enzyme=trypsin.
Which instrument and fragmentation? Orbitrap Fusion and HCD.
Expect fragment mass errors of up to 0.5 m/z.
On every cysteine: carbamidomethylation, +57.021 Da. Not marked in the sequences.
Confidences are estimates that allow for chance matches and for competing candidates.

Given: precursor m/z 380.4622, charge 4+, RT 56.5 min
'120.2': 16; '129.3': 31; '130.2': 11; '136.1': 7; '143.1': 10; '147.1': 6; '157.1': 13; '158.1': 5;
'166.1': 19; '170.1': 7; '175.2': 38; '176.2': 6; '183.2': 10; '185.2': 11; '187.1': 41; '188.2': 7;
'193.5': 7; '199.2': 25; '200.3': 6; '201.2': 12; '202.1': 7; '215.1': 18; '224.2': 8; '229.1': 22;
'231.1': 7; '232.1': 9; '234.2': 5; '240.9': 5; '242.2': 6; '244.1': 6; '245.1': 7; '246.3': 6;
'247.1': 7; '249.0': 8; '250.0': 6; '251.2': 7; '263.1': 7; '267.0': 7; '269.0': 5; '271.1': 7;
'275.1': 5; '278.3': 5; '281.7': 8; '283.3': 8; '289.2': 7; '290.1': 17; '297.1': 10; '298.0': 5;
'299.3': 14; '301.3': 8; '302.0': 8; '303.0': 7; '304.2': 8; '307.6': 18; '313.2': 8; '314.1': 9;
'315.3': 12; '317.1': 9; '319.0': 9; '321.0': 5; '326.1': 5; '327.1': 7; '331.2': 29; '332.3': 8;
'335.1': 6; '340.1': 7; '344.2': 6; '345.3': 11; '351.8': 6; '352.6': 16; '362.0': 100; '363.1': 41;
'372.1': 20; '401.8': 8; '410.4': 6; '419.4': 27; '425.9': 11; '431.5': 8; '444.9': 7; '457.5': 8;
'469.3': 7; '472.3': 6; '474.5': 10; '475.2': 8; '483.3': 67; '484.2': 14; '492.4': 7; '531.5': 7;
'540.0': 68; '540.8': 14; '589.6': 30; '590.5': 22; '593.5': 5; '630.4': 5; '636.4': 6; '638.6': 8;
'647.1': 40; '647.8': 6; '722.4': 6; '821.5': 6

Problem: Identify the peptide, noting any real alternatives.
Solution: LLDVIKDEFDRR
How sure: near certain, 99%

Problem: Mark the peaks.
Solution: imm(F) at 120.2; y1-H2O at 157.1; y2++ at 166.1; y1 at 175.2; a2 at 199.2; y2-H2O at 313.2; y2-NH3 or a3 at 314.1; y2 at 331.2; y5++ at 362.0; y6++ at 419.4; y7++ at 483.3; y8++ at 540.0; y9++ at 589.6; y10++ at 647.1; y5 at 722.4

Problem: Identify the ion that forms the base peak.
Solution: The m/z 362.0 peak is y5++, meaning the last 5 residues (EFDRR), charge 2+.

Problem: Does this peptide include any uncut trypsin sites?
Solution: 2 missed, following K6 and R11.

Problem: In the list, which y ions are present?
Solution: y1, y2, y5, y6, y7, y8, y9 and y10.

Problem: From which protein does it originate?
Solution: MarR family transcriptional regulator (BK022_19590, A0A1S1P124), residues 40 to 51.